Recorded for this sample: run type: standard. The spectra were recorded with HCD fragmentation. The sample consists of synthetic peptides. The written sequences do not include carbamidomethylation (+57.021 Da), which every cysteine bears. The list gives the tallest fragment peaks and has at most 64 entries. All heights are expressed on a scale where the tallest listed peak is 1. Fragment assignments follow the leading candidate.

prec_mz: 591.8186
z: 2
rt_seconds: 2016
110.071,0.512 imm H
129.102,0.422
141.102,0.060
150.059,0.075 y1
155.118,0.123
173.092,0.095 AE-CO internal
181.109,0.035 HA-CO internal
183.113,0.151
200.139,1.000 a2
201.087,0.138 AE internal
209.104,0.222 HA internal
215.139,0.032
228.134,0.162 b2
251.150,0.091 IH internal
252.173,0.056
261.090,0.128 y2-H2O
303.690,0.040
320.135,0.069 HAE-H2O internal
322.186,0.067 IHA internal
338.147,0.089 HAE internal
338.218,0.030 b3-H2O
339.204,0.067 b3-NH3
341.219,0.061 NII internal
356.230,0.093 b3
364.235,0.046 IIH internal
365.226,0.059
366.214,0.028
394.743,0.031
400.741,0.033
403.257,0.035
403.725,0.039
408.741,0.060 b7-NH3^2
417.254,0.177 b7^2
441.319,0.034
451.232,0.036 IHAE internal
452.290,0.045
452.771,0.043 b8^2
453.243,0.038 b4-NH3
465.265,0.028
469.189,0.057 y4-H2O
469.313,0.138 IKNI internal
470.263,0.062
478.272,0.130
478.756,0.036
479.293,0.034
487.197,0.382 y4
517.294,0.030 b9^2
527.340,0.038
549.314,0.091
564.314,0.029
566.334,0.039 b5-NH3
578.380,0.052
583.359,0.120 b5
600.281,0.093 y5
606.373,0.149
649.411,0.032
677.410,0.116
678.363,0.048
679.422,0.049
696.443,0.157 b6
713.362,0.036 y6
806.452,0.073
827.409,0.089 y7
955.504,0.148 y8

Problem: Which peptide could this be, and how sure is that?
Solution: NIKNIIHAEM
Chance of being right: 99%

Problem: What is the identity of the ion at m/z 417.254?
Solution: The peak at m/z 417.254 is b7^2: the first 7 residues (NIKNIIH), charge 2+.